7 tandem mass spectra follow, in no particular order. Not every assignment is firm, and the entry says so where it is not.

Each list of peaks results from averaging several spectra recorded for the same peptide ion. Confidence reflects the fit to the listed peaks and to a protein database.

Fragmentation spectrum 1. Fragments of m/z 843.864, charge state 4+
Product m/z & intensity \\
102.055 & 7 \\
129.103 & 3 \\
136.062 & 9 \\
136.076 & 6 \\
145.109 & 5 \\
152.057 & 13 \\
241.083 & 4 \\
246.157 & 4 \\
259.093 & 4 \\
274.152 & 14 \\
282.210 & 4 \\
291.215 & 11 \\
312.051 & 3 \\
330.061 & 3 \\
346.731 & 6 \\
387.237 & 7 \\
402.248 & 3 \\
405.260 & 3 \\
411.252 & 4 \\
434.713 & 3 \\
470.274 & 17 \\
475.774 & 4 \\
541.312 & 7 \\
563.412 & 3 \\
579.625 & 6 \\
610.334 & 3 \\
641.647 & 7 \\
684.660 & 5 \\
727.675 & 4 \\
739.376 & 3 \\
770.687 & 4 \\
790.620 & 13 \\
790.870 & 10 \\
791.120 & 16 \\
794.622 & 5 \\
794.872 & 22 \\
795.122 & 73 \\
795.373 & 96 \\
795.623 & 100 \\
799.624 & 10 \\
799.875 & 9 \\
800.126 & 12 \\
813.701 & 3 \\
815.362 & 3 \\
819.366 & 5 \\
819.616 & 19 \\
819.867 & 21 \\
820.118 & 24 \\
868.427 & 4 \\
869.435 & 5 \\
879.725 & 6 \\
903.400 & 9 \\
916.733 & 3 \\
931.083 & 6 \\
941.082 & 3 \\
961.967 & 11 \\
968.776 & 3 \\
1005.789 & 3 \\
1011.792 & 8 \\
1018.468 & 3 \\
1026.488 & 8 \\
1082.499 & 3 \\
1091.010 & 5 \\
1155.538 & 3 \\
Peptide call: [+144.1021]-STSAAS[+79.9663]TSDEISGSEGPSTESTSTGNQGEDK[+144.1021]
Conf.: 10%
Other candidates: [+144.1021]-STSAASTS[+79.9663]DEISGSEGPSTESTSTGNQGEDK[+144.1021] [5%]; [+144.1021]-STS[+79.9663]AASTSDEISGSEGPSTESTSTGNQGEDK[+144.1021] [5%]
Peak annotations under the best match:
291.215: y_1+
819.366: precursor-H3PO4++++
102.055: imm E
145.109: tag ion

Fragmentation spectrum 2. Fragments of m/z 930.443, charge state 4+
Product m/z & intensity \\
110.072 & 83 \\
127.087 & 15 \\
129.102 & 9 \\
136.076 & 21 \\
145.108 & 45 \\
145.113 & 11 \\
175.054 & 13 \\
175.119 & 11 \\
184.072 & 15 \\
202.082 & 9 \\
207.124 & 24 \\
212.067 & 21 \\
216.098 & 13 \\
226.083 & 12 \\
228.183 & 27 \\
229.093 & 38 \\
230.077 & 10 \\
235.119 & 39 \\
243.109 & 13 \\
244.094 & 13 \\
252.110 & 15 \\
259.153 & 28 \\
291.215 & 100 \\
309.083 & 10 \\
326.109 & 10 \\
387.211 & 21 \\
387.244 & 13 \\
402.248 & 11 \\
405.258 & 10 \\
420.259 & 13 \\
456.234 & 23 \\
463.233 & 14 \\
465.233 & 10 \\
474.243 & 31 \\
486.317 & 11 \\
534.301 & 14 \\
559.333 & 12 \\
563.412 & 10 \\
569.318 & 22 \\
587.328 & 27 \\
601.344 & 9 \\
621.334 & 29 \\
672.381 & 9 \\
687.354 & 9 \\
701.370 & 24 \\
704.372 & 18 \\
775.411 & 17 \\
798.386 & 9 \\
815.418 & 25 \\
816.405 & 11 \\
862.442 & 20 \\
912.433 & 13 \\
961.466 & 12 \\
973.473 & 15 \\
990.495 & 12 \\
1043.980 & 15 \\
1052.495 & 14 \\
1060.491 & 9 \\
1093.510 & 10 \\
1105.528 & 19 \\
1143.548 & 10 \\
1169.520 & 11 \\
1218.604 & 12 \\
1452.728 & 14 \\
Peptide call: [+144.1021]-NQSINNNMNNENADK[+144.1021]NVPHLDQSAM[+15.9949]SNEK[+144.1021]
Conf.: 90%
Calculated mass: 3717.7437 Da
Peak annotations:
291.215: y_1+
420.259: y_2+
534.301: y_3+
621.334: y_4+
1169.520: y_9+
259.153: b_1+
387.211: b_2+
474.243: b_3+
587.328: b_4+
701.370: b_5+
815.418: b_6+
1060.491: b_8+
1052.495: b_16++
402.248: y_2-H2O+
704.372: y_5-CH4SO+
775.411: y_6-CH4SO+
862.442: y_7-CH4SO+
990.495: y_8-CH4SO+
1105.528: y_9-CH4SO+
1218.604: y_10-CH4SO+
1452.728: y_12-CH4SO+
456.234: b_3-H2O+
569.318: b_4-H2O+
798.386: b_6-NH3+
912.433: b_7-NH3+
1043.980: b_16-NH3++
1093.510: b_17-NH3++
559.333: a_4+
184.072: SN-H2O internal
202.082: SN internal
207.124: PH-CO internal
216.098: QS internal
226.083: NE-H2O internal
229.093: NN internal
235.119: PH internal
244.094: NE internal
387.244: K[+144.1021]N internal
463.233: PHLD internal
486.317: K[+144.1021]NV internal
601.344: DK[+144.1021]NV internal
110.072: imm H
145.108: tag ion

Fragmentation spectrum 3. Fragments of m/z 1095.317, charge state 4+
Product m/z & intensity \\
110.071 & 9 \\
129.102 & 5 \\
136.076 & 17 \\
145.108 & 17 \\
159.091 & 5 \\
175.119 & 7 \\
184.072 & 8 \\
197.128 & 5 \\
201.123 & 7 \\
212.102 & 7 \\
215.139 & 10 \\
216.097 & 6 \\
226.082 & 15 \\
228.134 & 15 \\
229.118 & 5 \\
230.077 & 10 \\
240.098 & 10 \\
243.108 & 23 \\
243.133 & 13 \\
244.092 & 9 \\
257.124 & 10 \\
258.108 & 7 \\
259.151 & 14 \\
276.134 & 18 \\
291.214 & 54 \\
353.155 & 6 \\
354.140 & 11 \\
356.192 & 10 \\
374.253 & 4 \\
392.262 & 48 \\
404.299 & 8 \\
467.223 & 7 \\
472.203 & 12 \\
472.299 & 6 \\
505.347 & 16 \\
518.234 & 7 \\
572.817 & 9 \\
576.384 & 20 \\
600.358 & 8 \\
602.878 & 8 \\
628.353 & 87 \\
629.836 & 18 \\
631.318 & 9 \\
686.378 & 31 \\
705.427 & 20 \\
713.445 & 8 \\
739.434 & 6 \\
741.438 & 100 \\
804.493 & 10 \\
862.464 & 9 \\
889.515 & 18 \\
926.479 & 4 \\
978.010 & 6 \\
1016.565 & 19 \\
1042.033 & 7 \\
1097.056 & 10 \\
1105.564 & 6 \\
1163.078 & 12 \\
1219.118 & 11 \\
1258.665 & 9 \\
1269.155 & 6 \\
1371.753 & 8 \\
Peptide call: [+144.1021]-NIQQIFQQNILENDVLNQETEEEMEK[+144.1021]QVEAITK[+144.1021]
Conf.: 99%
Calculated mass: 4377.2375 Da
Peak annotations:
291.214: y_1+
392.262: y_2+
505.347: y_3+
576.384: y_4+
705.427: y_5+
804.493: y_6+
602.878: y_8++
926.479: y_13++
1105.564: y_16++
1219.118: y_18++
259.151: b_1+
628.353: b_4+
741.438: b_5+
1016.565: b_7+
1258.665: b_9+
1371.753: b_10+
374.253: y_2-H2O+
472.299: a_3+
600.358: a_4+
713.445: a_5+
197.128: IT-H2O internal
201.123: VE-CO internal
215.139: IT internal
216.097: EN-CO internal
226.082: EN-H2O internal
228.134: NI internal
229.118: VE internal
230.077: ND internal
240.098: QE-H2O internal
243.108: QN internal
243.133: LE internal
244.092: EN internal
257.124: QQ internal
258.108: QE internal
276.134: FQ internal
356.192: QNI internal
472.203: LEND internal
518.234: FQQN internal
145.108: tag ion

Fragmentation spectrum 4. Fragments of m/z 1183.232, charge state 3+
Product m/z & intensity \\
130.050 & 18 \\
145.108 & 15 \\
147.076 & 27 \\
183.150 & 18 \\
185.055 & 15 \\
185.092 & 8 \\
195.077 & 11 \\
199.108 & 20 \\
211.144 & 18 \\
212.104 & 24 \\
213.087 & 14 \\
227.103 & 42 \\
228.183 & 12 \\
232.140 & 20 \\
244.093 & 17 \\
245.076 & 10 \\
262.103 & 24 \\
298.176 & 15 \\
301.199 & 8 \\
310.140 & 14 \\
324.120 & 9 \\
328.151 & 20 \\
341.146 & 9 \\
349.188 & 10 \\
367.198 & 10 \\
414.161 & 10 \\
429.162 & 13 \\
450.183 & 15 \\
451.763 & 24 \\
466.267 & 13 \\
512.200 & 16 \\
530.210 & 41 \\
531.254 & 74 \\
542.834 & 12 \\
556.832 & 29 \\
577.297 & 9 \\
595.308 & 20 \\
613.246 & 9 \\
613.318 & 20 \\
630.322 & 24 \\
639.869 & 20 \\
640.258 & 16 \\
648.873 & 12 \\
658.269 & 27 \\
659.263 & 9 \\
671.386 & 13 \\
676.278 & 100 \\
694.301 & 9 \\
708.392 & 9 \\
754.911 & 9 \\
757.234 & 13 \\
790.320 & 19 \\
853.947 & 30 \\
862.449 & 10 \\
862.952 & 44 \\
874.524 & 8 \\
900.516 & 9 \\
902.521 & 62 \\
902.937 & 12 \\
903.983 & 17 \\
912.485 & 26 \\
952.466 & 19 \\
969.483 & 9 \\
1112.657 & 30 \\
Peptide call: [+144.1021]-SPSDVK[+144.1021]PLPS[+79.9663]PDTDVPLSSVEIENPETSDQ
Conf.: 35%
Other candidates: [+144.1021]-SPSDVK[+144.1021]PLPSPDTDVPLSS[+79.9663]VEIENPETSDQ [20%]; [+144.1021]-SPSDVK[+144.1021]PLPSPDTDVPLS[+79.9663]SVEIENPETSDQ [20%]; [+144.1021]-SPSDVK[+144.1021]PLPSPDT[+79.9663]DVPLSSVEIENPETSDQ [15%]
Peak annotations under the best match:
147.076: y_1+
262.103: y_2+
450.183: y_4+
676.278: y_6+
790.320: y_7+
232.140: b_1+
531.254: b_4+
630.322: b_5+
902.521: b_6+
451.763: b_6++
1112.657: b_8+
556.832: b_8++
902.937: b_14++
952.466: b_15++
130.050: y_1-NH3+
244.093: y_2-H2O+
245.076: y_2-NH3+
658.269: y_6-H2O+
639.869: b_10-H3PO4++
853.947: b_14-H3PO4++
301.199: a_2+
874.524: a_6+
183.150: PL-CO internal
185.092: PS internal
199.108: PE-CO internal
211.144: PL internal
212.104: NP internal
213.087: PD internal
227.103: PE internal
298.176: PLS internal
310.140: PET-H2O internal
328.151: PET internal
341.146: ENP internal
429.162: PDTD internal
530.210: PETSD internal
613.318: PLSSVE internal
671.386: PSDVK[+144.1021] internal
145.108: tag ion
659.263: y_6-H2O+ 13C

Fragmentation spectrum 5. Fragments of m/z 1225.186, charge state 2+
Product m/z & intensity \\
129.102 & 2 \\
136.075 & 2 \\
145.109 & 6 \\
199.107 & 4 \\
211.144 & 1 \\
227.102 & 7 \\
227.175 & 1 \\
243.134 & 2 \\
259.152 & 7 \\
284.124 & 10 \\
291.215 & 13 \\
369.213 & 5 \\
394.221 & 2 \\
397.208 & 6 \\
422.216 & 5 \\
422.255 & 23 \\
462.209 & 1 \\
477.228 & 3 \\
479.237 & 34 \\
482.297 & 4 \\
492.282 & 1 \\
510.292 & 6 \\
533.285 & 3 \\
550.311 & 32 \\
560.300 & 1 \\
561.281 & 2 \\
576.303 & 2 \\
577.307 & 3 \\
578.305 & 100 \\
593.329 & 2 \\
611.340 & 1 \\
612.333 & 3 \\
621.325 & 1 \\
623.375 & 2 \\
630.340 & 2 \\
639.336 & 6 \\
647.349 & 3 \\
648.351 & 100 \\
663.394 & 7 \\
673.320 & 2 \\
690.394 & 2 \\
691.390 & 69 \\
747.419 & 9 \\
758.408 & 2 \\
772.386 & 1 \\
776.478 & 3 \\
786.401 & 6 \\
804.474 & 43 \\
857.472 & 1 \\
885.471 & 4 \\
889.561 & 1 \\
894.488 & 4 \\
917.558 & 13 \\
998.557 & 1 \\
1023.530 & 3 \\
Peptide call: [+144.1021]-NYGVILLPEGLIEFVPEMK[+144.1021]
Conf.: 99%
Calculated mass: 2448.3582 Da
Peak annotations:
291.215: y_1+
422.255: y_2+
648.351: y_4+
747.419: y_5+
894.488: y_6+
1023.530: y_7+
259.152: b_1+
422.216: b_2+
479.237: b_3+
578.305: b_4+
691.390: b_5+
804.474: b_6+
917.558: b_7+
533.285: y_3-H2O+
630.340: y_4-H2O+
462.209: b_3-NH3+
560.300: b_4-H2O+
561.281: b_4-NH3+
394.221: a_2+
550.311: a_4+
663.394: a_5+
776.478: a_6+
889.561: a_7+
199.107: PE-CO internal
211.144: LP internal
227.102: PE internal
227.175: IL internal
243.134: IE internal
284.124: PEG internal
397.208: LPEG internal
510.292: PEGLI internal
639.336: PEGLIE internal
136.075: imm Y
145.109: tag ion

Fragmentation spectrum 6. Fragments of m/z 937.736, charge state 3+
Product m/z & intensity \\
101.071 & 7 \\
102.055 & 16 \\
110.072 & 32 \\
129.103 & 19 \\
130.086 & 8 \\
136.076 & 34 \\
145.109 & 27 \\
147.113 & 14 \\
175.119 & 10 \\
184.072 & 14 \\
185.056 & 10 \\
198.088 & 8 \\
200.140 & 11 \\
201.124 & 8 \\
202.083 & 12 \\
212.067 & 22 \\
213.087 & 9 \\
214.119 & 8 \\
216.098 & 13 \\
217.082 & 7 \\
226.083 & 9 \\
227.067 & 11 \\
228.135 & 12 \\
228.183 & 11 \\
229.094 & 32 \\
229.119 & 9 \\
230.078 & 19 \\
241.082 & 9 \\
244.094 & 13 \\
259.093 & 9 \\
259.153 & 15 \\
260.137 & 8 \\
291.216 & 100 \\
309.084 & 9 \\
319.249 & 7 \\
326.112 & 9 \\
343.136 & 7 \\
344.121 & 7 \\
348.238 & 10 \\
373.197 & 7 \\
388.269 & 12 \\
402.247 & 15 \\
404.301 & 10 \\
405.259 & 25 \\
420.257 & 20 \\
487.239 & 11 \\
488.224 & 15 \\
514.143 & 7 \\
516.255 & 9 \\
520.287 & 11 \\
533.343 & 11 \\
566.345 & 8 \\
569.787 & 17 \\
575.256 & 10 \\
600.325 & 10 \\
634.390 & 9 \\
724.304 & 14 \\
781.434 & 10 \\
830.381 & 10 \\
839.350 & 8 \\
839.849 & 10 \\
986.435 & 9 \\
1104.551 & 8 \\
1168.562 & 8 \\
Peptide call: [+144.1021]-NQEEGS[+79.9663]TNC[+57.0215]SNVVEEEM[+15.9949]TLEK[+144.1021]
Conf.: 60%
Other candidates: [+144.1021]-NQEEGST[+79.9663]NC[+57.0215]SNVVEEEM[+15.9949]TLEK[+144.1021] [20%]; [+144.1021]-NQEEGSTNC[+57.0215]S[+79.9663]NVVEEEM[+15.9949]TLEK[+144.1021] [10%]
Peak annotations under the best match:
291.216: y_1+
420.257: y_2+
533.343: y_3+
634.390: y_4+
781.434: y_5+
1168.562: y_8+
259.153: b_1+
516.255: b_3+
402.247: y_2-H2O+
1104.551: y_8-CH4SO+
986.435: b_8-H3PO4+
101.071: imm Q
102.055: imm E
145.109: tag ion

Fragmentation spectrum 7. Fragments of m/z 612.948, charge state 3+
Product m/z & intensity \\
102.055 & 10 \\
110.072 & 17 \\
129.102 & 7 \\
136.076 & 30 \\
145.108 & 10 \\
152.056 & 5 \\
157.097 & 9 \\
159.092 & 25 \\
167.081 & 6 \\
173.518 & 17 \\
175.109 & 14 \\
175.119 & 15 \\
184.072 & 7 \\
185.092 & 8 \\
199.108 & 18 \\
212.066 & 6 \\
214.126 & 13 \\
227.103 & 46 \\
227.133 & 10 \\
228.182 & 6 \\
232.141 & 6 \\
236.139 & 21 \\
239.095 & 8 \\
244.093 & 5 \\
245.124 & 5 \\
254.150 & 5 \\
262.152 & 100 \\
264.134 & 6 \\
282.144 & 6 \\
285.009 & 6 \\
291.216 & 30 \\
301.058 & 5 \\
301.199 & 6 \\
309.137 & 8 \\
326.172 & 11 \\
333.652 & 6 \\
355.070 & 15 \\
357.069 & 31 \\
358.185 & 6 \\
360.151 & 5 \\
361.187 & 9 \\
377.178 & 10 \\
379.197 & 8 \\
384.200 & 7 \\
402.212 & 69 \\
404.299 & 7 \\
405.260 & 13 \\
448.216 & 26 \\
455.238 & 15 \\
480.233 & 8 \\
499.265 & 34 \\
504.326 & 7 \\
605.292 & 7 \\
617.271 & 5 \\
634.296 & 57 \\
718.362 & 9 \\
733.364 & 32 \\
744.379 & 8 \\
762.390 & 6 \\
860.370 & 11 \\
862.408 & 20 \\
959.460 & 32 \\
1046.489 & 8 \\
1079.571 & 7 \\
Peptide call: [+144.1021]-STS[+79.9663]PPPSPEVWADSR
Conf.: 85%
Other candidates: [+144.1021]-ST[+79.9663]SPPPSPEVWADSR [10%]
Calculated mass: 1835.8213 Da
Peak annotations under the best match:
175.119: y_1+
262.152: y_2+
377.178: y_3+
448.216: y_4+
634.296: y_5+
733.364: y_6+
862.408: y_7+
959.460: y_8+
480.233: y_8++
1046.489: y_9+
232.141: b_1+
245.124: y_2-NH3+
360.151: y_3-NH3+
617.271: y_5-NH3+
309.137: y_5-NH3++
402.212: b_3-H3PO4+
499.265: b_4-H3PO4+
860.370: b_7-H2O+
157.097: PS-CO internal
167.081: PS-H2O internal
185.092: PS internal
199.108: PE-CO internal
227.103: PE internal
264.134: PPS-H2O internal
282.144: PPS internal
326.172: PEV internal
379.197: PPPS internal
605.292: PPPSPE internal
102.055: imm E
159.092: imm W
145.108: tag ion

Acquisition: Species sampled: Plasmodium falciparum. Fragmentation was done with HCD.